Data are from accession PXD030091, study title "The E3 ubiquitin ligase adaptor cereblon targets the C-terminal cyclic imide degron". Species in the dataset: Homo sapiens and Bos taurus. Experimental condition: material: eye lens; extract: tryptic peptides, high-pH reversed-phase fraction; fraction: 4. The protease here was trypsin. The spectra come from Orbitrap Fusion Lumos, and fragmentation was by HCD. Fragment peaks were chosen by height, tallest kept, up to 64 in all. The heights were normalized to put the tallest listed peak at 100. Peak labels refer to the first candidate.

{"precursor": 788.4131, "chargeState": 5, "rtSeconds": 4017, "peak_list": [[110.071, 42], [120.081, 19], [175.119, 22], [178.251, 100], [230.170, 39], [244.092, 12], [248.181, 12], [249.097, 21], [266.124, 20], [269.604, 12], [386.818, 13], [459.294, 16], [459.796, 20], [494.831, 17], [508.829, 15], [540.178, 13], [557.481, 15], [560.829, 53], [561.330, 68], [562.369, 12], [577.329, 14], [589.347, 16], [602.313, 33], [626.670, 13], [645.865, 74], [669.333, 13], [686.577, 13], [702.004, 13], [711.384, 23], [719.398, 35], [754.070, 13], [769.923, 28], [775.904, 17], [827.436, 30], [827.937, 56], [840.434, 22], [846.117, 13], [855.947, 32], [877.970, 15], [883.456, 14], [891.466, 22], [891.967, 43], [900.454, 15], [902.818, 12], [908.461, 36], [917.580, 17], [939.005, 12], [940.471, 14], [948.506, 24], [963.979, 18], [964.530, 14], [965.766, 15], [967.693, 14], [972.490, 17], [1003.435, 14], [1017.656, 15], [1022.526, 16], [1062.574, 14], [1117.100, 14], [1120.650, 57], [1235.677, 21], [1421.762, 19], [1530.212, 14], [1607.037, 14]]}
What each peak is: 110.071 is imm(H); 120.081 is imm(F); 175.119 is y1; 230.170 is intact tag; 244.092 is DGA internal; 266.124 is QH internal; 459.294 is b4^2; 459.796 is b4^2 isotope; 508.829 is b5^2; 560.829 is y8^2; 561.330 is y8^2 isotope; 577.329 is y5; 645.865 is b7^2; 711.384 is y10^2; 719.398 is b8^2; 769.923 is b9^2; 775.904 is y11^2; 827.436 is b10^2; 827.937 is b10^2 isotope; 855.947 is b11^2; 891.466 is b12^2; 891.967 is b12^2 isotope; 908.461 is y13^2; 917.580 is b4; 939.005 is b13-H2O^2; 963.979 is y14-NH3^2; 972.490 is y14^2; 1120.650 is y8; 1235.677 is y9; 1421.762 is y10
Proposed peptide: (+229.16)-K(+229.16)TQTVC(+57.02)NFTDGALVQHQEWDGK(+229.16)ESTITR at M+1 (moderate, 80%); else other (very weak, 20%)
Neutral mass: 3937.029 Da (M+1 peak)